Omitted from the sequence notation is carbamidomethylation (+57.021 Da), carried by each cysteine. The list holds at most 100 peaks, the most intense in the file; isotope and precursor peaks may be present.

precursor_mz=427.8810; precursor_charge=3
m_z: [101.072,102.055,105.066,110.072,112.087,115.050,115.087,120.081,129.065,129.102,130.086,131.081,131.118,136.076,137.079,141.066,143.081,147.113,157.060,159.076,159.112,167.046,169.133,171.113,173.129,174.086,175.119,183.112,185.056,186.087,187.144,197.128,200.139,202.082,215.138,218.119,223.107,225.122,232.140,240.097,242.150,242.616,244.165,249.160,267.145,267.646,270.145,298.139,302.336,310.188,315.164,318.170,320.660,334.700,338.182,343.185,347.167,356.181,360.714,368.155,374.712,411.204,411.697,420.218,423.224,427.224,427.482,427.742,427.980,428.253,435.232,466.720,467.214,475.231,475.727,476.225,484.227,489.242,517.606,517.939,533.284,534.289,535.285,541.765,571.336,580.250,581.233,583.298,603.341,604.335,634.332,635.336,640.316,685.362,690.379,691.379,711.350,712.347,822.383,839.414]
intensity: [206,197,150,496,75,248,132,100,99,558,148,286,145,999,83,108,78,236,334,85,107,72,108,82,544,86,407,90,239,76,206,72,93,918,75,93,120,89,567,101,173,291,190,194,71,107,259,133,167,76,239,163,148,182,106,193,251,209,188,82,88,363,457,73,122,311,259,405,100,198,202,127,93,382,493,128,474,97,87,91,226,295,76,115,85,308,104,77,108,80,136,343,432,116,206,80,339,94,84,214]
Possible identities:
1) SNLQQAGVHDGR, probability 0.99
PTMs: none
Monoisotopic mass: 1280.6222 Da
Mass error: -0.8 ppm
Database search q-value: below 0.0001
Precursor neutral mass: 1280.621 Da
Annotated peaks: 202.082: b2+ | 232.140: y2+ | 110.072: immonium H | 475.727: y9-NH3++ | 484.227: y4+ | 411.697: y8-NH3++ | 640.316: y6+ | 175.119: y1+ | 475.231: y9-H2O++ | 411.204: y8-H2O++ | 711.350: y7+ | 242.616: y4++ | 347.167: y3+ | 315.164: b3+ | 185.056: b2-NH3+ | 839.414: y8+ | 356.181: y7++ | 101.072: immonium Q | 320.660: y6++ | 298.139: b3-NH3+ | 476.225: y9-NH3++ isotope | 174.086: y3++ | 822.383: y8-NH3+ | 583.298: y5+ | 112.087: immonium R-NH3

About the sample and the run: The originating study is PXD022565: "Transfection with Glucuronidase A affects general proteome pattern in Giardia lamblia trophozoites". Species of origin: Giardia duodenalis assemblage B. The sample: strain: WBC6; material: trophozoites; genotype: wild type (untransfected); medium: modified TYI-S-33. The peptides result from digestion with trypsin. The spectra come from Q Exactive HF, and fragmentation was by HCD.